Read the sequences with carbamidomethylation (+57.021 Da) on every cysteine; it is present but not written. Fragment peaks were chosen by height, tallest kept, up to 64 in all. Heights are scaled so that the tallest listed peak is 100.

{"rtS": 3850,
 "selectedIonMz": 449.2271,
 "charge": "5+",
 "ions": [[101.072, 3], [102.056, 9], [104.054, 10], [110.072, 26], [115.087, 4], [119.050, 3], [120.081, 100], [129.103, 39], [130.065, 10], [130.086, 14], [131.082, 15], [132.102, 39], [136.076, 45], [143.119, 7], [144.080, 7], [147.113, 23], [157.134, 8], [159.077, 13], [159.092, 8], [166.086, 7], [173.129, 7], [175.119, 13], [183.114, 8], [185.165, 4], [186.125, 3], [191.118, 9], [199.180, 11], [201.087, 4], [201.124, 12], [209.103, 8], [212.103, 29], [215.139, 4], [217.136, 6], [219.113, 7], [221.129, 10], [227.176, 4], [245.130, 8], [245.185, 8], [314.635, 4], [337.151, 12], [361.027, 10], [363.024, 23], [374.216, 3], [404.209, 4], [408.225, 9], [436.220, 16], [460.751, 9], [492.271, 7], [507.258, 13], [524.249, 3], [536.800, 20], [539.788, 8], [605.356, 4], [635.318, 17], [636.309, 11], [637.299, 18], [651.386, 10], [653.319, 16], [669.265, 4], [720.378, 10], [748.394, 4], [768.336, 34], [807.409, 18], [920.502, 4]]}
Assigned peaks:
m/z 129.103: y1-H2O
m/z 768.336: b7
m/z 110.072: Imm-H
m/z 147.113: y1
m/z 807.409: y7
m/z 637.299: b6
m/z 653.319: b19^3
m/z 130.086: y1-NH3
m/z 104.054: Imm-M
m/z 720.378: y6
m/z 460.751: y8^2
m/z 539.788: y10^2
m/z 143.119: a2
m/z 492.271: y4
m/z 404.209: y7^2
m/z 605.356: y5
m/z 920.502: y8
Suggested sequence: VAHVDDMPNALSALSDLHAHK isolated at M+1, probability 85%; else VAHVDDMPN[+0.9840]ALSALSDLHAHK, probability 5%
Mods: none; Formula: C96H153N29O31S; Calculated monoisotopic mass: 2240.1008 Da; Protein match: Hemoglobin subunit alpha (HBA1, P69905); Position in protein: 71-91; Organism: Homo sapiens; Stretches of unproven order: V1-D6, P8-L11, S12-A13, H18-A19

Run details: Material from Homo sapiens was analysed. Sample details: material: liver tissue; method: LC-MS/MS, Q Exactive HF. Fragmentation used: HCD.